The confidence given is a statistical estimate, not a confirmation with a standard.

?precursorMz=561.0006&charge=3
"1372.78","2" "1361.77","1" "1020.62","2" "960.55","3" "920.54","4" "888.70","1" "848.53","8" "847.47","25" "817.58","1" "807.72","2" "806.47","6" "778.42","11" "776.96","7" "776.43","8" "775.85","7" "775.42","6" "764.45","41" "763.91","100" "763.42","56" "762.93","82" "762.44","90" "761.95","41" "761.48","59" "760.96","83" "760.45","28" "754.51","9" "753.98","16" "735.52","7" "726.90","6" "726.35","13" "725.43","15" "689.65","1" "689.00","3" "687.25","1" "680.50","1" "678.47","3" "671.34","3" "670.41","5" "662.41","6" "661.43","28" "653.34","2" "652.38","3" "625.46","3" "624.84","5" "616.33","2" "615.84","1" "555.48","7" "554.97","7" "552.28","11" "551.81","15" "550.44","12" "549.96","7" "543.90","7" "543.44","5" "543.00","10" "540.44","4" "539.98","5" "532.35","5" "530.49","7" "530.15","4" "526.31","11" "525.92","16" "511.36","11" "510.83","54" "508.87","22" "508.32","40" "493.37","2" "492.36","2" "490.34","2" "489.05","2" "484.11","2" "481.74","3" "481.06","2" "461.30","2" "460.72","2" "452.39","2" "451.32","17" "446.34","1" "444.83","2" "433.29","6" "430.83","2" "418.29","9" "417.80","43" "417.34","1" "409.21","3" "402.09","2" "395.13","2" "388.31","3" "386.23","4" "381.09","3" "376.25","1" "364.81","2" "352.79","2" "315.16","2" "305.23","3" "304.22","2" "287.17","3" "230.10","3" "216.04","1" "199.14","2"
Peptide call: [TMTpro]-QVEGELNK[TMTpro]R 90%
Modified residues: a TMTpro tag on the N-terminus and a TMTpro tag on K8 | Calculated monoisotopic mass: 1679.9816 Da | Bond coverage: 7 of 8 | Protein match: Putative sugar transporter sugar binding protein (KY5_5359, A0A291QFS3) | Location: 411-419 | Observed mass: 1679.980 Da
Peak assignments: y2++ (304.22), y4++ (417.80), y6 (1020.62), y6++ (510.83), y8++ (624.84), b1 (433.29), b2 (532.35), b3 (661.43), b5 (847.47), b6 (960.55), b8++ (753.98), b3 13C (662.41), b5 13C (848.53)

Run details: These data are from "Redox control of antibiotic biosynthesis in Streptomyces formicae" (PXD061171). Sample from Streptomyces formicae. Experimental condition: material: whole-cell biomass; medium: SFM agar; time: 5 days growth. Digested with trypsin. Recorded with CID fragmentation (instrument: Orbitrap Eclipse). Fragment m/z values are accurate only to about 0.5.